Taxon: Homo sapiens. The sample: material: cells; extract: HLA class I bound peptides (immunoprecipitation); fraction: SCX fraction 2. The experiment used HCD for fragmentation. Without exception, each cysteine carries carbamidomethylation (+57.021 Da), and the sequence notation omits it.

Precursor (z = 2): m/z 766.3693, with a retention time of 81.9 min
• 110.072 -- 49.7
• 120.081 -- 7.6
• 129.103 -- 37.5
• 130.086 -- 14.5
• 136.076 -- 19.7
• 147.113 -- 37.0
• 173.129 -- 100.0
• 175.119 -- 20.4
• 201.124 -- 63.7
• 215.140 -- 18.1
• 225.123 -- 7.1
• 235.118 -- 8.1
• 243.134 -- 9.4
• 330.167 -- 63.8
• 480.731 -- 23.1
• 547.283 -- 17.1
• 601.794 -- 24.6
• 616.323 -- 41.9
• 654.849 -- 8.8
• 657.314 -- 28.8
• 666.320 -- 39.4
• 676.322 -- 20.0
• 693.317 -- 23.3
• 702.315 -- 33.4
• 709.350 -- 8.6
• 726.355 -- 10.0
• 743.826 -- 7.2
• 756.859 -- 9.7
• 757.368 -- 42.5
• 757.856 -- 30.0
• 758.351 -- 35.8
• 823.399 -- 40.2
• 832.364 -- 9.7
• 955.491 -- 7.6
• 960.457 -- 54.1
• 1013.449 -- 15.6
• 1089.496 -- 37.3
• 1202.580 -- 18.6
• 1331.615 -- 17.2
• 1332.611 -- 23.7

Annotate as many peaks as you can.
110.072 [H immonium]; 120.081 [F immonium]; 129.103 [y1-H2O]; 130.086 [y1-NH3]; 147.113 [y1]; 173.129 [a2]; 201.124 [b2]; 215.140 [internal IE-CO]; 225.123 [internal IE-H2O]; 243.134 [internal IE]; 330.167 [b3]; 480.731 [y7²⁺]; 547.283 [y4]; 601.794 [y9²⁺]; 657.314 [y10-H2O²⁺]; 666.320 [y10²⁺]; 676.322 [y5]; 693.317 [b11²⁺]; 709.350 [b6]; 757.368 [p-H2O²⁺]; 757.856 [p-NH3²⁺]; 758.351 [p-NH3²⁺ iso1]; 823.399 [y6]; 960.457 [y7]; 1089.496 [y8]; 1202.580 [y9]; 1331.615 [y10]; 1332.611 [y10 iso1]

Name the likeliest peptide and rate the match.
1. SIELEHFEERDK: 99%

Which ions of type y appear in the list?
y1, y4, y5, y6, y7, y8, y9 and y10.

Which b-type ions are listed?
b2, b3, b6 and b11.